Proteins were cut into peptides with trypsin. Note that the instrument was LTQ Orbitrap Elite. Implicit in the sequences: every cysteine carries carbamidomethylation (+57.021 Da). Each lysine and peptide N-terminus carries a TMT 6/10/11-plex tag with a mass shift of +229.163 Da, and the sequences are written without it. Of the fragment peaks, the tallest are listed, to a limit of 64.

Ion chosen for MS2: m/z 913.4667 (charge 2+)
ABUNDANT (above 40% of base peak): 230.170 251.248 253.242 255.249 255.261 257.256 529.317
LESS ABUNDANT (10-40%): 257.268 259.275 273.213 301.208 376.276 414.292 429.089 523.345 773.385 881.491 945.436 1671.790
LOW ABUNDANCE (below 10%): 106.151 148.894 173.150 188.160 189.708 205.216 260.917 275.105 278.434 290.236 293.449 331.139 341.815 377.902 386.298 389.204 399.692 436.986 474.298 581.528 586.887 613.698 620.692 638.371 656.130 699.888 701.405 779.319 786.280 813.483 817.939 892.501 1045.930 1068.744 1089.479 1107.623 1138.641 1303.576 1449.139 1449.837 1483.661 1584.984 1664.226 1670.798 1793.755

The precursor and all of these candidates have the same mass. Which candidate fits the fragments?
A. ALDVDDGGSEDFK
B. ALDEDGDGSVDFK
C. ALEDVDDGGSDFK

B, namely ALDEDGDGSVDFK. Compare the matched b and y ions: 7 for A, 11 for B and 6 for C.

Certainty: 99%
Annotated peaks: cleaved tag = 230.170, b3 = 529.317, y2 = 523.345, b1 = 301.208, a1 = 273.213, b5 = 773.385, y1 = 376.276, b2 = 414.292, b7 = 945.436, y6 = 881.491, y3 = 638.371, a2 = 386.298, b11 = 1303.576, b9 = 1089.479